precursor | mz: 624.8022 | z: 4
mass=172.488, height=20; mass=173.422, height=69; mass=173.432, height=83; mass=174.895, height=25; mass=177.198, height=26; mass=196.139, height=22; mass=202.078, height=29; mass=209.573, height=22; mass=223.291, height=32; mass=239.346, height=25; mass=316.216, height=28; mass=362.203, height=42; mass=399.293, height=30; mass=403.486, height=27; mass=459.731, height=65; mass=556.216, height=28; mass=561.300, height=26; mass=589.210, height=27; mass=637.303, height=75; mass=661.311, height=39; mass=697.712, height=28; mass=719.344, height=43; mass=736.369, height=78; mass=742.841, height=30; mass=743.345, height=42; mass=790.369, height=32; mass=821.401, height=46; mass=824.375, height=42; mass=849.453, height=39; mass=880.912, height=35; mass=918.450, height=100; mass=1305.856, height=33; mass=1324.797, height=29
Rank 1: KYDVMVLYYHEHPGTDSVSQK - good, 90%
Bond coverage: 8 of 20; Taxon: Salmo salar; Order not fixed by the main ion series: K1-M5, H10-H12, G14-V18, S19-K21
Assignments:
y3	362.20
y9++	459.73
b5	637.30
y12++	661.31
b6-NH3	719.34
b6	736.37
y13++	742.84
y13++ M+1	743.35
y8	821.40
y14++	824.38
b7	849.45
y15++	880.91
y9	918.45

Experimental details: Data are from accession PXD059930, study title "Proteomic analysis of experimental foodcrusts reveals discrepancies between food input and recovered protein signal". Protease for the digest: trypsin. Run on Orbitrap Fusion, fragmented with HCD.